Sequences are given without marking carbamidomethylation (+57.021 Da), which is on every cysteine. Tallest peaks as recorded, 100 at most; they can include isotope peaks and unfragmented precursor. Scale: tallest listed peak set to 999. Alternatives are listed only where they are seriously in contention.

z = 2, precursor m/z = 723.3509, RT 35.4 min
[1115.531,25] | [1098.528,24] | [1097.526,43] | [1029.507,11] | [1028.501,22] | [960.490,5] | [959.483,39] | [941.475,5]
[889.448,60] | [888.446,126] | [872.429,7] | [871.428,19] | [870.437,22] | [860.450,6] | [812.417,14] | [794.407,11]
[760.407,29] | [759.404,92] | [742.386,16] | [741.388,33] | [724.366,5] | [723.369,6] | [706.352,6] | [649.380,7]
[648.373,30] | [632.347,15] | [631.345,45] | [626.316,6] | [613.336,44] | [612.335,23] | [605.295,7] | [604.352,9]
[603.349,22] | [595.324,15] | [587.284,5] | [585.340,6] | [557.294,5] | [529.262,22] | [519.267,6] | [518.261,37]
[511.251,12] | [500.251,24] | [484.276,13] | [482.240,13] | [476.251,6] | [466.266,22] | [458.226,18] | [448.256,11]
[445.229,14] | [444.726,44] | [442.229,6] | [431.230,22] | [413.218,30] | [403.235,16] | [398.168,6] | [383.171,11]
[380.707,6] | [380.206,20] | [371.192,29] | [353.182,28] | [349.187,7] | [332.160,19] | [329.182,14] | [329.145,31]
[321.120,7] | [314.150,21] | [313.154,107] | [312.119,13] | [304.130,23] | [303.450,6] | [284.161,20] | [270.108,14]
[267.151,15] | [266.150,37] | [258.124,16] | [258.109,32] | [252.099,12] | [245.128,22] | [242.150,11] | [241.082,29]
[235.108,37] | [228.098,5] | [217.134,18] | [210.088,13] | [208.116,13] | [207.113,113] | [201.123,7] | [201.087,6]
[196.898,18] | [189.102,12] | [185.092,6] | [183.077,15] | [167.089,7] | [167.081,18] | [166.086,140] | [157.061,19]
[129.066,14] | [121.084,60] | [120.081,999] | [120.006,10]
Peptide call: FPSVSLQEASSFF [high]
Modified residues: none
Formula: C68H96N14O21
Theoretical neutral mass: 1444.6874 Da
Precursor mass error: -0.1 ppm
Matched intensity: 81%
Protein match: Proline-rich protein 4 (PRR4, Q16378)
Residues: 107-119
Species: Homo sapiens
Residues the ladder does not order: F1-P2
Ion assignments: 120.081 (imm F), 166.086 (y1+), 888.446 (b8+), 207.113 (int(SF-CO)), 313.154 (y2+), 759.404 (b7+), 121.084 (imm F isotope), 889.448 (b8+ isotope), 631.345 (b6+), 613.336 (b6-H2O+), 959.483 (b9+), 518.261 (b5+), 235.108 (int(SF)), 266.150 (int(PSV-H2O)), 741.388 (b7-H2O+), 258.109 (int(QE)), 329.145 (int(QEA)), 413.218 (b4-H2O+), 371.192 (int(LQE)), 760.407 (b7+ isotope), 353.182 (int(LQE-H2O)), 1115.531 (b11-H2O+), 500.251 (b5-H2O+), 612.335 (int(PSVSLQ)), 603.349 (a6+), 1028.501 (b10-H2O+), 431.230 (b4+), 245.128 (b2+), 870.437 (b8-H2O+), 314.150 (b3-H2O+), 284.161 (int(PSV)), 332.160 (b3+), 217.134 (a2+), 167.081 (int(PS-H2O)), 458.226 (int(SLQE)), 403.235 (a4+), 742.386 (b7-H2O+ isotope), 183.077 (int(EA-H2O)), 632.347 (b6+ isotope), 267.151 (int(PSV-H2O) isotope), 329.182 (int(SLQ)), 208.116 (int(SF-CO) isotope), 484.276 (int(PSVSL)), 1029.507 (b10-H2O+ isotope), 242.150 (int(LQ)), 604.352 (a6+ isotope), 201.123 (int(SL)), 167.089 (y1+ isotope), 185.092 (int(PS)), 860.450 (a8+), 442.229 (int(LQEA)), 519.267 (b5+ isotope), 201.087 (int(EA)), 941.475 (b9-H2O+), 960.490 (b9+ isotope)

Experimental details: organism=Homo sapiens. The sample: material: sputum. Enzymatic digestion was performed using trypsin. Mass spectrometer: Q Exactive HF.